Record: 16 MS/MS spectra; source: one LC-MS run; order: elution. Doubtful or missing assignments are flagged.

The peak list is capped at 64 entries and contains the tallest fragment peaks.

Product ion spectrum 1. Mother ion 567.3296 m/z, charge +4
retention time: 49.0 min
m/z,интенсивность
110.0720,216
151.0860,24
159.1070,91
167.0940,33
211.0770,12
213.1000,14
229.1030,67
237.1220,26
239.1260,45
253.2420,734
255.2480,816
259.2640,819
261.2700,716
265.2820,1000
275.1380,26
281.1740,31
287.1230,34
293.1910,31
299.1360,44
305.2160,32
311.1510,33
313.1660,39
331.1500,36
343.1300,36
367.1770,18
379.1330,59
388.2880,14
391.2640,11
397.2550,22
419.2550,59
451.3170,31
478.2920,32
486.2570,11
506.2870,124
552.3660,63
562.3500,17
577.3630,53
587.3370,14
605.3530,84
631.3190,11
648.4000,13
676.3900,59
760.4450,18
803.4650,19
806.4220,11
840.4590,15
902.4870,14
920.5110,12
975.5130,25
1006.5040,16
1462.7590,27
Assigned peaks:
imm H 110.0720
b2 506.2870
b3 605.3530
y2 552.3660
b1 419.2550
b4 676.3900
a3 577.3630
a2 478.2920
y1 451.3170
y4 803.4650
b6 902.4870
a4 648.4000
a1 391.2640
Candidates, best first:
1. (tmtpro)-NSVAPEK(tmtpro)ENHTK(tmtpro), 90%

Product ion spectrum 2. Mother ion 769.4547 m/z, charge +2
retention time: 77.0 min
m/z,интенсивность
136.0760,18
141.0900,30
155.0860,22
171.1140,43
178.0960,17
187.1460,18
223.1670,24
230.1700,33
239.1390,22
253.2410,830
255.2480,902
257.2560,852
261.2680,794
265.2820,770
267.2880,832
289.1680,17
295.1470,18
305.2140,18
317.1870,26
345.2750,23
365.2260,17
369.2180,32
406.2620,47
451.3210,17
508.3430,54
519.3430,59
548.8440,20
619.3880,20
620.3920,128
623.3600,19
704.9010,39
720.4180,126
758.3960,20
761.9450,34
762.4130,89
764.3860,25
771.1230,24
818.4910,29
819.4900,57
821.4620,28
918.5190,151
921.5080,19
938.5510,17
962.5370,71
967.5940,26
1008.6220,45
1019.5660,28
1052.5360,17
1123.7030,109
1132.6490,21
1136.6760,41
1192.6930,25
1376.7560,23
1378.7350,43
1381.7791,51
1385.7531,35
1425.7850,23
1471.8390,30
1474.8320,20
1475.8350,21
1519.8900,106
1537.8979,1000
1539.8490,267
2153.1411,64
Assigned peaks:
precursor 1537.8979
y6 918.5190
b3 620.3920
y4 720.4180
b2 519.3430
y2 508.3430
b1 406.2620
b5 818.4910
y5 821.4620
y7 1019.5660
y8 1132.6490
y3 623.3600
cleaved tag 305.2140
y1 451.3210
Candidates, best first:
1. (tmtpro)-TLTPTPDGK(tmtpro), 90%

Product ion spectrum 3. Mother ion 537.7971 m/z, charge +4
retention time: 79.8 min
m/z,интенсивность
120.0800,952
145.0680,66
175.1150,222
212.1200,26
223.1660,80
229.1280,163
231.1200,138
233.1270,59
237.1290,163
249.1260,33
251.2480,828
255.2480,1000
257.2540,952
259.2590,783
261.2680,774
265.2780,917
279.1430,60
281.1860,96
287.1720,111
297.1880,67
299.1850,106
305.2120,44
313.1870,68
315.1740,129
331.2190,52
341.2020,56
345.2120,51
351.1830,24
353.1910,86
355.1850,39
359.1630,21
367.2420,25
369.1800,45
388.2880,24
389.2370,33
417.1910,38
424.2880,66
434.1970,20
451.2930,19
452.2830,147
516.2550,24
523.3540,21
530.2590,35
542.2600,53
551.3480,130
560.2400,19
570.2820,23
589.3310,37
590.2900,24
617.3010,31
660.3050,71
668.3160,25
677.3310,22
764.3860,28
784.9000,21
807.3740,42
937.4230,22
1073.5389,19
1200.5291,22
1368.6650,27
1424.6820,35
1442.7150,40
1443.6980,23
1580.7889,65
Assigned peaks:
imm F 120.0800
b1 452.2830
b2 551.3480
y6-NH3 660.3050
a1 424.2880
y11-NH3 1580.7889
y2 331.2190
cleaved tag 305.2120
y7-NH3 807.3740
y5 590.2900
y4-NH3 516.2550
y6 677.3310
a2 523.3540
Candidates, best first:
1. (tmtpro)-FVPDK(tmtpro)EFSGSDRR, 90%

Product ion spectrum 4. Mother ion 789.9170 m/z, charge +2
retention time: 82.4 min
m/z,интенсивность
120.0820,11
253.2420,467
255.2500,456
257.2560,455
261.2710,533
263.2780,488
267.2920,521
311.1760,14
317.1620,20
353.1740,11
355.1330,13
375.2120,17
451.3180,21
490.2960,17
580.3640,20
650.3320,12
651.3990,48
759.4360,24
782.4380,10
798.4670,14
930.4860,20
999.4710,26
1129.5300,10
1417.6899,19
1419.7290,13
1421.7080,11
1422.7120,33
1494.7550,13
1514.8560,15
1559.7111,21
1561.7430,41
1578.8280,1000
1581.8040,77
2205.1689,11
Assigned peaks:
precursor 1578.8280
y3 651.3990
b6 999.4710
y1 451.3180
y2 580.3640
b2 490.2960
y4 798.4670
b3 650.3320
imm F 120.0820
Candidates, best first:
1. (tmtpro)-GQC(cam)MFAEK(tmtpro), 90%

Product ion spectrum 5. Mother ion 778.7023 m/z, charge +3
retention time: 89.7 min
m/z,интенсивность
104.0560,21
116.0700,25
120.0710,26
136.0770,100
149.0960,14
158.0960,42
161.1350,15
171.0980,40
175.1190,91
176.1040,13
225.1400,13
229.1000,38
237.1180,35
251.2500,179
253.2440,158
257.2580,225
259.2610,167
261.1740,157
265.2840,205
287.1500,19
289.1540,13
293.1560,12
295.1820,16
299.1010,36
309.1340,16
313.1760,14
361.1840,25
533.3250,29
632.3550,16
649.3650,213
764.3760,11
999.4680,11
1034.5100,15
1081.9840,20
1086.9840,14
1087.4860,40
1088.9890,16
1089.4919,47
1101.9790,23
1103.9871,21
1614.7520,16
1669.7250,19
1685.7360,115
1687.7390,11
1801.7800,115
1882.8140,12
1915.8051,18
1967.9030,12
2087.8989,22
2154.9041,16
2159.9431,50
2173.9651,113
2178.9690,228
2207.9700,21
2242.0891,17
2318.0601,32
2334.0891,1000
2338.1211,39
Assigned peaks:
precursor 2334.0891
y5 649.3650
y15 1801.7800
b12 1685.7360
imm Y 136.0770
y1 175.1190
b2 533.3250
y8-NH3 1034.5100
Candidates, best first:
1. (tmtpro)-IDMSSNNGC(cam)MRDPTLYR, 60%
2. anything else, 40%

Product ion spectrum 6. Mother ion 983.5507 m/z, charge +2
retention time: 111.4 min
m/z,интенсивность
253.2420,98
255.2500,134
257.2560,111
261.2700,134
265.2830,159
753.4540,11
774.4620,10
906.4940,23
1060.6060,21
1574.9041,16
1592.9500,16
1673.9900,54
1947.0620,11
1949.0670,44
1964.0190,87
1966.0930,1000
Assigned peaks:
precursor 1966.0930
b5 906.4940
y7 1060.6060
Candidates, best first:
1. (tmtpro)-ILEMDPNNVQGK(tmtpro), 60%
2. anything else, 40%

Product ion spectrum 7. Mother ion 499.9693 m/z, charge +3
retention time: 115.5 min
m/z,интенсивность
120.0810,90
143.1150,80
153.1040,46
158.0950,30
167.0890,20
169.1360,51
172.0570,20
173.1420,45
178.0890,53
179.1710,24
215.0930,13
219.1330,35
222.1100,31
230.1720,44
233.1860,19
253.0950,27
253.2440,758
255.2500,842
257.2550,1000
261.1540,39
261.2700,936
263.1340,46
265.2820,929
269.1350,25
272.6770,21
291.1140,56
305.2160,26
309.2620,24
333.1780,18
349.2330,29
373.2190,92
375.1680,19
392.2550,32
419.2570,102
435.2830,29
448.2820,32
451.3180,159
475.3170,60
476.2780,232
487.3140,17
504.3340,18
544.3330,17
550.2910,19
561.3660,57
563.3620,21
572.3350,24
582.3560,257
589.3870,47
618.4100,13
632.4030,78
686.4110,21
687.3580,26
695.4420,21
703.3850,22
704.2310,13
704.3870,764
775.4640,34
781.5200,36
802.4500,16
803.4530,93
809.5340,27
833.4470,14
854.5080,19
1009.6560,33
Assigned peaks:
b4 704.3870
y2 582.3560
b2 476.2780
y1 451.3180
b1 419.2570
b5 803.4530
a3 561.3660
a5 775.4640
a2 448.2820
b4-NH3 687.3580
cleaved tag 305.2160
b3-NH3 572.3350
y3 695.4420
Candidates, best first:
1. (tmtpro)-NGLDVLMK(tmtpro), 99%

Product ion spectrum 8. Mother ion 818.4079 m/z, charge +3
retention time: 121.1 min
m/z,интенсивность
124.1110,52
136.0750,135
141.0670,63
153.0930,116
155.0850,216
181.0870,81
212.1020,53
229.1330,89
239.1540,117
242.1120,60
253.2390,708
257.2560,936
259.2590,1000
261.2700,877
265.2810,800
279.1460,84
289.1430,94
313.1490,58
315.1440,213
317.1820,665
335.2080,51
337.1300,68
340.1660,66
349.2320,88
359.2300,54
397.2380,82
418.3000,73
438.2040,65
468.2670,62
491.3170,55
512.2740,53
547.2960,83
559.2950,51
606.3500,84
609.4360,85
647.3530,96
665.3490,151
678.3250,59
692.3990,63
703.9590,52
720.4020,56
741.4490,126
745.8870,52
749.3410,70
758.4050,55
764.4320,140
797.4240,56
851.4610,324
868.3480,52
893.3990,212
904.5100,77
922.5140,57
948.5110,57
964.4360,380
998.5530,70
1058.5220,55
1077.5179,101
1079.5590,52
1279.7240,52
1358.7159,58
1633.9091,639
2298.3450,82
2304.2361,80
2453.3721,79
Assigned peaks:
y10 964.4360
b5 851.4610
y9 893.3990
b3 665.3490
b4 764.4320
y11 1077.5179
b3-H2O 647.3530
y7 749.3410
y9-H2O²⁺ 438.2040
b6 948.5110
Candidates, best first:
1. (tmtpro)-C(cam)LSVSPGGQWLASGSDDGSLR, 90%

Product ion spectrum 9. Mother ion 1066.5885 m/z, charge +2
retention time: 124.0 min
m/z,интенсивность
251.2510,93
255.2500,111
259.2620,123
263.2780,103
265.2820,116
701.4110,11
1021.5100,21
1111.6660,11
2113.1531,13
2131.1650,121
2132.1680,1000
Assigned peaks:
precursor 2132.1680
b8 1021.5100
y7 1111.6660
y3 701.4110
Candidates, best first:
1. (tmtpro)-STGDGDALPLSLSYK(tmtpro), 60%
2. anything else, 40%

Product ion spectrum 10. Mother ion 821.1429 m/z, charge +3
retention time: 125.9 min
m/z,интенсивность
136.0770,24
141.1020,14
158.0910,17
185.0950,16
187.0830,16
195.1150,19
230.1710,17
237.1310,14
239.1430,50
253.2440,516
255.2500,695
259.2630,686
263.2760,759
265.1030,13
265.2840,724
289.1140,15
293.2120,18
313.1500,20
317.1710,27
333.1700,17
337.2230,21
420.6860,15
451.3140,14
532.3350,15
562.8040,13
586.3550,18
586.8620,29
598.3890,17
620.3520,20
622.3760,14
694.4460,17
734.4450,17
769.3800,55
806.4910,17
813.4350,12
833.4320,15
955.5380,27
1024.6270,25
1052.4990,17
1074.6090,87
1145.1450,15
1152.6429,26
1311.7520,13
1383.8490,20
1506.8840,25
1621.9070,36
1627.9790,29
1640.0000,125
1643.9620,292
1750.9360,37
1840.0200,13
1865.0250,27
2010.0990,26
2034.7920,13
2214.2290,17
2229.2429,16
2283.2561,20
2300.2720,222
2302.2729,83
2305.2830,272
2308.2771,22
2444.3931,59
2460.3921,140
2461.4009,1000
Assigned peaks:
precursor 2461.4009
b10 1750.9360
b9 1621.9070
y5 955.5380
b8 1506.8840
y3-NH3 694.4460
y8-NH3²⁺ 806.4910
y2 598.3890
b2 532.3350
b5 833.4320
y1 451.3140
Candidates, best first:
1. (tmtpro)-NLGEDQLK(tmtpro)DELFK(tmtpro), 90%

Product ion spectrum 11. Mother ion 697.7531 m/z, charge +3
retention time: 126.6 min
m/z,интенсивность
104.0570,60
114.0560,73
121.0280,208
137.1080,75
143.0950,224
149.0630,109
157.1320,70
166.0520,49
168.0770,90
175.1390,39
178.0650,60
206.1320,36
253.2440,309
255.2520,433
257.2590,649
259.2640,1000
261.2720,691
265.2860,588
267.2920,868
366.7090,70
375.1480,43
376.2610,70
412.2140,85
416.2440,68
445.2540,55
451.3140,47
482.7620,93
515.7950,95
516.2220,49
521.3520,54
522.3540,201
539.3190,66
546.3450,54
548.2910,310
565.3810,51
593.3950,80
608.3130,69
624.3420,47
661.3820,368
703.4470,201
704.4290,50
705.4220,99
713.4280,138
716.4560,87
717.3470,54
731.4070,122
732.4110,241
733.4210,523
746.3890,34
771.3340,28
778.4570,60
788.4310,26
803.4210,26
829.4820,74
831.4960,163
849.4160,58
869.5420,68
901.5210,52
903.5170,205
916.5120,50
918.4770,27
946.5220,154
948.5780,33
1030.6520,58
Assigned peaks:
b4 661.3820
b3 548.2910
b5 732.4110
y2 522.3540
b6 831.4960
y3 593.3950
y4-NH3 704.4290
y1 451.3140
y7 948.5780
Candidates, best first:
1. (tmtpro)-GDALAVAQLAGVQAAK(tmtpro), 90%

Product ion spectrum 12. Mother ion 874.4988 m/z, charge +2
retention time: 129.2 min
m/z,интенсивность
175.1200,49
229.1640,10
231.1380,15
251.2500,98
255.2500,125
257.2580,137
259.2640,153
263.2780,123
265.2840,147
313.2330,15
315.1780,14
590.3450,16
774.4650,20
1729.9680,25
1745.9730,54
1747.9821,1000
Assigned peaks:
precursor 1747.9821
y1 175.1200
b5 774.4650
b3 590.3450
Candidates, best first:
1. (tmtpro)-LGDAILSVNGTDLR, 60%
2. anything else, 40%

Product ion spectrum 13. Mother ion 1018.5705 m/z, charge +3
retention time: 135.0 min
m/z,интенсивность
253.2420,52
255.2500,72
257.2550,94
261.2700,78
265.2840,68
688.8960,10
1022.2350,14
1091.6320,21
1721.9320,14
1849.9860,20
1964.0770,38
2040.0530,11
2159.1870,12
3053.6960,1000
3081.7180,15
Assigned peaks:
b12 1849.9860
b11 1721.9320
b15 2159.1870
b8²⁺ 688.8960
Candidates, best first:
1. (tmtpro)-EASK(tmtpro)PSPAMDVQLPVPNLEVPAR, 60%
2. anything else, 40%

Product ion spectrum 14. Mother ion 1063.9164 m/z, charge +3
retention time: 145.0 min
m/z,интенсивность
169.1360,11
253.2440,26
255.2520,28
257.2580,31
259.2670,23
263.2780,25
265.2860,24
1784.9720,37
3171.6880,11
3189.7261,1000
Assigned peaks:
precursor 3189.7261
y13 1784.9720
Candidates, best first:
1. (tmtpro)-GETILPVFDEPPNPTNVEESLK(tmtpro)R, 60%
2. anything else, 40%

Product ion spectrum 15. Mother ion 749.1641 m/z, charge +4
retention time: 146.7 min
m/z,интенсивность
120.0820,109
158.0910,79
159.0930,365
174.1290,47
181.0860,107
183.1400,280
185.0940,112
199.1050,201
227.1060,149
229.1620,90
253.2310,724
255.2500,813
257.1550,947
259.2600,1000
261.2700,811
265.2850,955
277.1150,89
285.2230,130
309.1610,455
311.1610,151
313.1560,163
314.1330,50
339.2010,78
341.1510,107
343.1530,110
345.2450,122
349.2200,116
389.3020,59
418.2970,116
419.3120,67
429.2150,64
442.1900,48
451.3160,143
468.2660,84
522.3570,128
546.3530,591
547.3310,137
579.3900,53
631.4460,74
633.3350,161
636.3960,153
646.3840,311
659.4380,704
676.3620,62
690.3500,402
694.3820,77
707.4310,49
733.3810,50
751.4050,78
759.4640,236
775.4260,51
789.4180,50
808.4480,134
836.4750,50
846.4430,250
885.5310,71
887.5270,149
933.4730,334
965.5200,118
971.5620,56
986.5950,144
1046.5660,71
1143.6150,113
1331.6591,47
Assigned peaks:
b3 659.4380
b2 546.3530
y8 690.3500
y11 933.4730
y10 846.4430
y7 633.3350
b1 418.2970
y13 1143.6150
y1-NH3 158.0910
internal-QIP 339.2010
a3 631.4460
b5 885.5310
y12 1046.5660
internal-PES 314.1330
y9 789.4180
internal-PESQ 442.1900
Candidates, best first:
1. (tmtpro)-IQIPESQPESPGLLGPISGVGGGGLSSR, 90%

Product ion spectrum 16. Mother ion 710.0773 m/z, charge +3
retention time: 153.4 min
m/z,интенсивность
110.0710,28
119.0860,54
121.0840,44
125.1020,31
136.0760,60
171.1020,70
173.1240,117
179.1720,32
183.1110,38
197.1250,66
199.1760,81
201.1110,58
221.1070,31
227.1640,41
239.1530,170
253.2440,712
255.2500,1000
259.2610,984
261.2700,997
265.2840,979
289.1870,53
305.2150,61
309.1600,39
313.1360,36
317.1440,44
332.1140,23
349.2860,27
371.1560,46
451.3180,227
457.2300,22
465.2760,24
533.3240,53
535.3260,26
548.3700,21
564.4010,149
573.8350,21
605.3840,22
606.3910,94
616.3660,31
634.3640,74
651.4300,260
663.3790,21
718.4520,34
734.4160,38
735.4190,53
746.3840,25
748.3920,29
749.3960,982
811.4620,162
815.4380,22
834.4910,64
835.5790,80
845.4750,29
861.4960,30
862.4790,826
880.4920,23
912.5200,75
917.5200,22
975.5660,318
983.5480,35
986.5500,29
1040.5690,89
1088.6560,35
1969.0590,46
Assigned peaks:
b4 749.3960
b5 862.4790
b6 975.5660
y3 651.4300
y1 451.3180
y4 811.4620
y2 564.4010
y7 1040.5690
y5 912.5200
b3 634.3640
a5 834.4910
cleaved tag 305.2150
b2 533.3240
y6 983.5480
b7 1088.6560
b3-H2O 616.3660
Candidates, best first:
1. (tmtpro)-LDTDILLGATC(cam)SLK(tmtpro), 99%

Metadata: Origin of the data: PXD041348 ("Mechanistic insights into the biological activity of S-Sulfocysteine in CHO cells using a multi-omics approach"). The sample is from Cricetulus griseus. Conditions of this sample: run type: fraction series; strain: CHO-K1 GS; material: cells; extract: tryptic peptides, high pH reversed-phase fraction; fraction: fraction 3. The proteins had been digested by trypsin. Acquisition instrument: timsTOF Pro.